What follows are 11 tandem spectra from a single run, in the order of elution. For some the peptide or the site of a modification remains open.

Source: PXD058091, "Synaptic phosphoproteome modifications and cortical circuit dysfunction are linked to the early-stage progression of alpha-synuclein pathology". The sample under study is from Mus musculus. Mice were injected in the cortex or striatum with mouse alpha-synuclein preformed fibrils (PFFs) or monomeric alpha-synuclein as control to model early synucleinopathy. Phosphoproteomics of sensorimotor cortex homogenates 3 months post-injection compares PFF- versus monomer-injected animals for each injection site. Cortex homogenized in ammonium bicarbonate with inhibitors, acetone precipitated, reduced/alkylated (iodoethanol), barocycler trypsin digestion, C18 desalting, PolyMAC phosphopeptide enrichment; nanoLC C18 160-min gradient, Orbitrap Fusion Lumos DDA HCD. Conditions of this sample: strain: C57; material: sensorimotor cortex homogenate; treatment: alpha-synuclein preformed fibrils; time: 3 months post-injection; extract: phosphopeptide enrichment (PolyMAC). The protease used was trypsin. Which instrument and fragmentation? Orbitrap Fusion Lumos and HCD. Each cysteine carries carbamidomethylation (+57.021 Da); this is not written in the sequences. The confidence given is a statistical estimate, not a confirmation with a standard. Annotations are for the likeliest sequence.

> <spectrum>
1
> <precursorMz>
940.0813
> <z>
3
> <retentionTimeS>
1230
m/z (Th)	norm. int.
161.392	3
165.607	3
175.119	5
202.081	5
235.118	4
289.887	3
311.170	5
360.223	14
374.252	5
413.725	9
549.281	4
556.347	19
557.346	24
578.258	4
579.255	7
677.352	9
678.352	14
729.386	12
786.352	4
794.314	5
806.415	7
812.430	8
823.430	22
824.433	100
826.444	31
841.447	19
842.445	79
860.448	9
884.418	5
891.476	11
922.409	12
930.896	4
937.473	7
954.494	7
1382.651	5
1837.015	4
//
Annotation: y1 at 175.119, y3 at 374.252, y6 at 729.386, y7 at 826.444, y7++ at 413.725, y8 at 954.494, b2 at 202.081, b8 at 884.418, y8-NH3 at 937.473
Proposed peptide: SNSPENRVPTQQS[Phospho]EDDQPPEEAKR
How sure: weak
Other candidates: SNSPENRVPT[Phospho]QQSEDDQPPEEAKR (very weak); SNS[Phospho]PENRVPTQQSEDDQPPEEAKR (very weak)
The peaks do not settle the modification site.

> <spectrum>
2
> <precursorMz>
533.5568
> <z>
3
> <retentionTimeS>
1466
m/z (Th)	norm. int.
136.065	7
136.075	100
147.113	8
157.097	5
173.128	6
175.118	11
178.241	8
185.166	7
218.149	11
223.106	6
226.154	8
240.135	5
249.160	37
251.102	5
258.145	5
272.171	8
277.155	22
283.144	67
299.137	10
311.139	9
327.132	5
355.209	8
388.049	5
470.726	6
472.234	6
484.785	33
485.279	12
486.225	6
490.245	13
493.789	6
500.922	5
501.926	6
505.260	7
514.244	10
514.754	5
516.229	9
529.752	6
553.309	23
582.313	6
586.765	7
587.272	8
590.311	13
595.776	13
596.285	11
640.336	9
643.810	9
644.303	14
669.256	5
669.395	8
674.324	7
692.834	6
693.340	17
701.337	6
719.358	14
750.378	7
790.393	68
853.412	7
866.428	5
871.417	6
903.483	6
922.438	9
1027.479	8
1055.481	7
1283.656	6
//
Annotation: y1 at 147.113, y2 at 218.149, y3 at 355.209, y5 at 553.309, y5++ at 277.155, y6 at 640.336, y9 at 871.417, b2 at 311.139, y9-H2O at 853.412, y10-H3PO4++ at 470.726, y11-H3PO4 at 1027.479, y11-H3PO4++ at 514.244, y12-H3PO4++ at 595.776, a2 at 283.144, immonium Y at 136.075
Proposed peptide: FYYSS[Phospho]GSSSPTHAK
How sure: weak
Other candidates: FYYSSGS[Phospho]SSPTHAK (very weak); FYYSSGSS[Phospho]SPTHAK (very weak); FYYS[Phospho]SGSSSPTHAK (very weak)
The peaks do not settle the modification site.

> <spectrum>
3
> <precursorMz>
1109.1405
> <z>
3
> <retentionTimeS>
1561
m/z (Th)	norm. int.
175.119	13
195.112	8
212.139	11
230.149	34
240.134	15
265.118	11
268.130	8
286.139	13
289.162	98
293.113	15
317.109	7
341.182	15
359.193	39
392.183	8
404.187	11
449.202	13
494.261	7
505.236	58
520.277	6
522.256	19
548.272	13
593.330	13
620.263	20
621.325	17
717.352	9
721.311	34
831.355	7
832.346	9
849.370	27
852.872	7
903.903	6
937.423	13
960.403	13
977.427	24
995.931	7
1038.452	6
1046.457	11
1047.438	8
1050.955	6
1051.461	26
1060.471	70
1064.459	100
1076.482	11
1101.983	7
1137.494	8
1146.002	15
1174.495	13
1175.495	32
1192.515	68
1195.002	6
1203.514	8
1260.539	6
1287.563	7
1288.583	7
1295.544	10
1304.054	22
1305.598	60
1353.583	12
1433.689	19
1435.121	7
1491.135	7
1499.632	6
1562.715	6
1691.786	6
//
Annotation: y1 at 175.119, y3 at 289.162, y4 at 404.187, y5 at 505.236, y6 at 620.263, y7 at 721.311, y8 at 849.370, y9 at 977.427, y10 at 1064.459, y11 at 1192.515, y12 at 1305.598, y13 at 1433.689, y13++ at 717.352, y15 at 1691.786, y16++ at 903.903, y21++ at 1195.002, b2 at 230.149, b3 at 359.193, b4 at 522.256, b5 at 621.325, b8 at 937.423, b23++ at 1353.583, y8-H2O at 831.355, y8-NH3 at 832.346, y9-NH3 at 960.403, y10-H2O at 1046.457, y10-NH3 at 1047.438, y11-NH3 at 1175.495, y12-NH3 at 1288.583, y18-H3PO4++ at 995.931, y21-H3PO4++ at 1146.002, y22-H3PO4++ at 1203.514, y23-H3PO4++ at 1260.539, y24-H3PO4++ at 1304.054, y26-H3PO4++ at 1435.121, y27-H3PO4++ at 1499.632, b2-H2O at 212.139, b3-H2O at 341.182, a4 at 494.261, a5 at 593.330, prec-H3PO4+++ at 1076.482, EY-CO internal at 265.118, EY internal at 293.113, SND internal at 317.109, EYV internal at 392.183, KEYV internal at 520.277
Proposed peptide: TKEYVSNDATQS[Phospho]DDEEKLQSQQTDTDGGR
How sure: strong
Other candidates: TKEYVSNDAT[Phospho]QSDDEEKLQSQQTDTDGGR (very weak)
The peaks do not settle the modification site.

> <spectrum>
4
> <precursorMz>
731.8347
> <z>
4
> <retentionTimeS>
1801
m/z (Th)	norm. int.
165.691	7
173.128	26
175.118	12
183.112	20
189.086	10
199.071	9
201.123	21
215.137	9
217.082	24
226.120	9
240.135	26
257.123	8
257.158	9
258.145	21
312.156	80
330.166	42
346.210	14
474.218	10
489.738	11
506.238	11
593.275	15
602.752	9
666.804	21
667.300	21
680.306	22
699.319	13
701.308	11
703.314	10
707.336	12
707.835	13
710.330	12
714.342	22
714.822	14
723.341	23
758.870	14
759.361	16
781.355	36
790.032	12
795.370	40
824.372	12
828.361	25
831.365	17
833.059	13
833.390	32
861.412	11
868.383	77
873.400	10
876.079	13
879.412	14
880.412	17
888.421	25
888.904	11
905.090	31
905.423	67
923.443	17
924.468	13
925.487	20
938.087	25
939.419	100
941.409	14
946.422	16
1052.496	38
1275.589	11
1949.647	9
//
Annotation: y3 at 346.210, y4 at 506.238, y5 at 593.275, y6 at 680.306, y7 at 781.355, y8 at 868.383, y9 at 939.419, y10 at 1052.496, b2 at 201.123, b3 at 330.166, b8 at 925.487, y2-NH3 at 258.145, b2-H2O at 183.112, b3-H2O at 312.156, b14-H3PO4++ at 759.361, a2 at 173.128, prec-H3PO4++++ at 707.336, ST internal at 189.086, SE-H2O internal at 199.071, SE internal at 217.082
Proposed peptide: ISEIPNRDGHAT[Phospho]DEEKLASTSSCAQK
How sure: strong
Other candidates: nothing close

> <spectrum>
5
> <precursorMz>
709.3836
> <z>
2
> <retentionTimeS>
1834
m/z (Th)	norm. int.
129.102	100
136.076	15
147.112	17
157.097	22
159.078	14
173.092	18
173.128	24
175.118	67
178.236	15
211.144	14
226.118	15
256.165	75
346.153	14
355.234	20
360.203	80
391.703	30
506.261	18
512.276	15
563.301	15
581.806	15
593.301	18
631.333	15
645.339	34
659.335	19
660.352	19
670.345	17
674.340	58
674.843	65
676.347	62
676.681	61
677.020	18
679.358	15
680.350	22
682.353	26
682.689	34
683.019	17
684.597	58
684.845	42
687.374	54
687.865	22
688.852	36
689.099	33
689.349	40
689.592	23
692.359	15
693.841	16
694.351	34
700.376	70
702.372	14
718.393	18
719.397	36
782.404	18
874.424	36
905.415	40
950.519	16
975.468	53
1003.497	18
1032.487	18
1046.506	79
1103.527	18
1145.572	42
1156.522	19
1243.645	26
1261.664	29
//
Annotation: y1 at 175.118, y5 at 563.301, y6 at 719.397, y11++ at 581.806, y12 at 1261.664, y12++ at 631.333, b2 at 157.097, b3 at 256.165, b4 at 355.234, b13 at 1243.645, y3-NH3 at 346.153, y6-NH3 at 702.372, y8-NH3 at 874.424, y9-NH3 at 975.468, y10-NH3 at 1046.506, y11-NH3 at 1145.572, a2 at 129.102, prec-H2O++ at 700.376
Proposed peptide: GVVVATGDRTVMGR
How sure: strong
Other candidates: nothing close

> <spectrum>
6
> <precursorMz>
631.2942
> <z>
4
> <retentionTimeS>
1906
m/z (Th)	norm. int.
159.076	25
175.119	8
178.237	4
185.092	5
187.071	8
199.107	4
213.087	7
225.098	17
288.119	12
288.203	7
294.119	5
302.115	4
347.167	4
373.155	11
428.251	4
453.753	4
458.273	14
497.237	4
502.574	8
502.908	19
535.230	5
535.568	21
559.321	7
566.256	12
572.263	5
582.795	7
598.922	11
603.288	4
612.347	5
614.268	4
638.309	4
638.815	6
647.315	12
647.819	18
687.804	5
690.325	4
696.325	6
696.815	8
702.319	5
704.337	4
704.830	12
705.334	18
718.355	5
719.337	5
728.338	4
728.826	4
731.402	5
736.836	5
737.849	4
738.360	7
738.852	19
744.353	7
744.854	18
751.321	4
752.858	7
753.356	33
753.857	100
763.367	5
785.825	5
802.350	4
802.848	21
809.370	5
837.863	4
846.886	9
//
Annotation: y1 at 175.119, y4 at 458.273, y5 at 559.321, y7 at 731.402, y13++ at 728.826, b13++ at 705.334, y6-H2O at 612.347, b3-NH3++ at 185.092, b5-NH3 at 497.237, b13-H2O++ at 696.325, b13-NH3++ at 696.815
Proposed peptide: QKEAGLSQSHDDLS[Phospho]NTTATPSVR
How sure: very weak
Other candidates: QKEAGLS[Phospho]QSHDDLSNTTATPSVR (very weak); QKEAGLSQSHDDLSNT[Phospho]TATPSVR (very weak); QKEAGLSQS[Phospho]HDDLSNTTATPSVR (very weak)
The peaks do not settle the modification site.

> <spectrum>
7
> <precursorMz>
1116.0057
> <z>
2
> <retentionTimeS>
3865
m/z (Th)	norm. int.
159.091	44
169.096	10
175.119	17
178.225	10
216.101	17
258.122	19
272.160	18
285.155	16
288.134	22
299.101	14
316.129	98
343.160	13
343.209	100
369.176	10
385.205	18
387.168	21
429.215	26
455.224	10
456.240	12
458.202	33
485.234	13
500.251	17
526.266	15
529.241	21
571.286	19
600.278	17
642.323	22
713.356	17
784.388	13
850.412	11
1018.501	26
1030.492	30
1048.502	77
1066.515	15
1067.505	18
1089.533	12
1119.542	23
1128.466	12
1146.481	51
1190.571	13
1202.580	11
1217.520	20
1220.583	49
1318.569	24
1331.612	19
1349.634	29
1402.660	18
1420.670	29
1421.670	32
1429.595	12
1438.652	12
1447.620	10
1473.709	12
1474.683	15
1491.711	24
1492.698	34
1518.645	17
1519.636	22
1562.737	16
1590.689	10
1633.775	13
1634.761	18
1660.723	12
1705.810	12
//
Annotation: y1 at 175.119, y3 at 343.209, y10 at 1146.481, y11 at 1217.520, y12 at 1318.569, y13 at 1447.620, y14 at 1518.645, y16 at 1660.723, b2 at 316.129, b3 at 429.215, b4 at 500.251, b5 at 571.286, b6 at 642.323, b7 at 713.356, b16 at 1634.761, y8-H3PO4 at 850.412, y10-H3PO4 at 1048.502, y10-H2O at 1128.466, y11-H3PO4 at 1119.542, y12-H3PO4 at 1220.583, y13-H3PO4 at 1349.634, y13-H2O at 1429.595, y14-H3PO4 at 1420.670, y15-H3PO4 at 1491.711, y16-H3PO4 at 1562.737, y17-H3PO4 at 1633.775, b11-H2O at 1067.505, a2 at 288.134, AP internal at 169.096, AAAA internal at 285.155, AAAE internal at 343.160, EIAA internal at 385.205, immonium W at 159.091, y14-H3PO4 isotope at 1421.670, y14 isotope at 1519.636
Proposed peptide: WEIAAAAAETAPTSTYSS[Phospho]PAR
How sure: strong
Other candidates: WEIAAAAAETAPTSTYS[Phospho]SPAR (very weak)
The peaks do not settle the modification site.

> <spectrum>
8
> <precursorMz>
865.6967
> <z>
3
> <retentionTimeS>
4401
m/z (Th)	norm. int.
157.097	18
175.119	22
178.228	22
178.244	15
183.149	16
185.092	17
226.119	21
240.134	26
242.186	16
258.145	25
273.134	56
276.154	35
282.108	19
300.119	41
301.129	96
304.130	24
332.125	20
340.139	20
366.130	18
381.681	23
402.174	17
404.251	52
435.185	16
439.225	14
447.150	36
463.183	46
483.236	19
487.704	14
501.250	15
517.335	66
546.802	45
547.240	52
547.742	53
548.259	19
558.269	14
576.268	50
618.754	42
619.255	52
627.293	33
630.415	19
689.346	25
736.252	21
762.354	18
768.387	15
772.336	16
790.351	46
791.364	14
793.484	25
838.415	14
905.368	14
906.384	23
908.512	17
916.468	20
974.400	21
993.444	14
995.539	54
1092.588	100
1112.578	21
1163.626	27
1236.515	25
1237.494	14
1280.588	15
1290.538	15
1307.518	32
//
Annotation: y2 at 276.154, y3 at 404.251, y4 at 517.335, y5 at 630.415, y6 at 793.484, y7 at 908.512, y8 at 995.539, y9 at 1092.588, y9++ at 546.802, y10 at 1163.626, b2 at 301.129, b3 at 402.174, b4 at 501.250, b5 at 558.269, y2-H2O at 258.145, b4-H2O at 483.236, b6-H3PO4 at 627.293, b7-H3PO4 at 790.351, b8-H3PO4 at 905.368, a2 at 273.134, VG internal at 157.097, PS internal at 185.092, IK internal at 242.186, PSD-H2O internal at 282.108, PSD internal at 300.119, SDY internal at 366.130, PSDY internal at 463.183, PSDYI internal at 576.268, PSDYII internal at 689.346
Proposed peptide: HYTVGS[Phospho]YDS[Phospho]FDAPSDYIIKEK
How sure: very strong
Other candidates: nothing close

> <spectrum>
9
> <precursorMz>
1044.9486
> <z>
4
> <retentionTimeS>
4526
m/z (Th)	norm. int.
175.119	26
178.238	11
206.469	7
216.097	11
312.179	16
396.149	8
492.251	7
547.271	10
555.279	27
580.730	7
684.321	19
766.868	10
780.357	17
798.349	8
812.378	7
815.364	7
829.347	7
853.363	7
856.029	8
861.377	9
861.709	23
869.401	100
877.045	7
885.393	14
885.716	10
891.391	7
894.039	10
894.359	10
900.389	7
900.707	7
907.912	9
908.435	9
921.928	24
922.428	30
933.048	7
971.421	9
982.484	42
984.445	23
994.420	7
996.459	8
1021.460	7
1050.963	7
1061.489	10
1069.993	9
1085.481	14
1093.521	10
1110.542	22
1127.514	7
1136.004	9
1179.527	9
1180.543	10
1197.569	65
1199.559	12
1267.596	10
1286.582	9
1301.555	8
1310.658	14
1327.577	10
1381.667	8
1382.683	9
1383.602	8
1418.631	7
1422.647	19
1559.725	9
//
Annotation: y1 at 175.119, y2 at 312.179, y4 at 555.279, y5 at 684.321, y6 at 812.378, y7 at 869.401, y8 at 982.484, y9 at 1110.542, y10 at 1197.569, y11 at 1310.658, b14++ at 829.347, b22+++ at 894.359, y9-NH3 at 1093.521, y10-NH3 at 1180.543, y18-H3PO4++ at 1021.460, y19-H3PO4++ at 1069.993, b9-H3PO4 at 984.445, b13-H3PO4 at 1422.647, b14-H3PO4 at 1559.725, b14-H3PO4++ at 780.357, b16-H3PO4++ at 921.928, SQ internal at 216.097, b16-H3PO4++ isotope at 922.428
Proposed peptide: S[Phospho]ASQDRLEDVTTHHPWPCS[Phospho]TSQDALSQLGQEGWHR
How sure: very weak
Other candidates: SAS[Phospho]QDRLEDVTTHHPWPCS[Phospho]TSQDALSQLGQEGWHR (very weak); SAS[Phospho]QDRLEDVTTHHPWPCSTS[Phospho]QDALSQLGQEGWHR (very weak); S[Phospho]ASQDRLEDVTTHHPWPCSTS[Phospho]QDALSQLGQEGWHR (very weak)
The peaks do not settle the modification site.

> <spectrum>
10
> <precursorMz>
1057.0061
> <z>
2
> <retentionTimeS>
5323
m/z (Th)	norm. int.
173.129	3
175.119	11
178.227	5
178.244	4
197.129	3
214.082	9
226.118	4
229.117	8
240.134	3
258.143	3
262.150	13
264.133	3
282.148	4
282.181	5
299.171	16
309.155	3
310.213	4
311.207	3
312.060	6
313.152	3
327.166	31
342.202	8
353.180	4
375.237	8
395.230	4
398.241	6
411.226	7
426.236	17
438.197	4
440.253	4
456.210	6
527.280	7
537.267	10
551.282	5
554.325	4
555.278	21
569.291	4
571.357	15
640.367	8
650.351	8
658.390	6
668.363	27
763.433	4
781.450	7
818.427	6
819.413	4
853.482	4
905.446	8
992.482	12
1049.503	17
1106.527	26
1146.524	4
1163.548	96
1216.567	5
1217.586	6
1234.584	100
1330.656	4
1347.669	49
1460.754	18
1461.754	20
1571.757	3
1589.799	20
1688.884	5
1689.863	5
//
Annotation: y1 at 175.119, y2 at 262.150, y3 at 375.237, y5 at 571.357, y6 at 658.390, y7 at 818.427, y8 at 905.446, y9 at 992.482, y10 at 1049.503, y11 at 1106.527, y12 at 1163.548, y13 at 1234.584, y14 at 1347.669, y15 at 1460.754, y16 at 1589.799, y17 at 1688.884, b3 at 312.060, y5-NH3 at 554.325, y12-NH3 at 1146.524, y13-H2O at 1216.567, y14-NH3 at 1330.656, b3-H3PO4 at 214.082, b4-H3PO4 at 327.166, b5-H3PO4 at 426.236, b6-H3PO4 at 555.278, b7-H3PO4 at 668.363, b8-H3PO4 at 781.450, PV internal at 197.129, VE internal at 229.117, LAGG internal at 299.171, PVL internal at 310.213, IVE internal at 342.202, y15 isotope at 1461.754
Proposed peptide: SGS[Phospho]IVELLAGGGSSCSPVLSR
How sure: moderate
Other candidates: S[Phospho]GSIVELLAGGGSSCSPVLSR (very weak)
The peaks do not settle the modification site.

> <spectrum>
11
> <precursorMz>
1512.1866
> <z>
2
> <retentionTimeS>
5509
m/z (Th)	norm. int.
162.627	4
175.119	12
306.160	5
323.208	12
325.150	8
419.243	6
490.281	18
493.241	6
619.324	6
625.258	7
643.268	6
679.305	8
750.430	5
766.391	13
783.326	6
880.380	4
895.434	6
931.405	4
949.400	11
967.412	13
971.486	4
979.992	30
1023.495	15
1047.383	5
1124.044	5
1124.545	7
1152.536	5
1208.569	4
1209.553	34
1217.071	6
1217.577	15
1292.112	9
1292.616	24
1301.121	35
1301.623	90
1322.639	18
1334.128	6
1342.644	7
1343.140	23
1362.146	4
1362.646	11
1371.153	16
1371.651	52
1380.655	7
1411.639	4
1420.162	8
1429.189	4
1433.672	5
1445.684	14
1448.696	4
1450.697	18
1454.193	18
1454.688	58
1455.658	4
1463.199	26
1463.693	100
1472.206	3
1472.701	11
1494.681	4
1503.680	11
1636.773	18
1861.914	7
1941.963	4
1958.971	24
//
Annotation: y1 at 175.119, y2 at 306.160, y3 at 419.243, y4 at 490.281, y5 at 619.324, y6 at 766.391, y7 at 895.434, y8 at 1023.495, y9 at 1152.536, y10 at 1209.553, y11 at 1322.639, y12 at 1450.697, y13 at 1636.773, y15 at 1861.914, y16 at 1958.971, y16++ at 979.992, y20++ at 1124.044, y22++ at 1217.071, y24++ at 1301.121, y12-NH3 at 1433.672, y16-NH3 at 1941.963, y16-NH3++ at 971.486, y22-NH3++ at 1208.569, y24-H2O++ at 1292.112, y24-NH3++ at 1292.616, y25-H3PO4++ at 1342.644, y26-H3PO4++ at 1371.153, y26-NH3++ at 1411.639, b4-H3PO4 at 325.150, b6-H3PO4 at 493.241, b8-H3PO4 at 679.305, b11-H3PO4 at 880.380, b12-H3PO4 at 967.412, b12-H2O at 1047.383, prec-H3PO4++ at 1463.199, prec-NH3++ at 1503.680, PPK internal at 323.208, PPKWQI internal at 750.430, y20++ isotope at 1124.545, y22++ isotope at 1217.577, y24++ isotope at 1301.623
Proposed peptide: SPGT[Phospho]PAGEGSGSPPKWQIGEQEFEALMR
How sure: strong
Other candidates: S[Phospho]PGTPAGEGSGSPPKWQIGEQEFEALMR (very weak)
The peaks do not settle the modification site.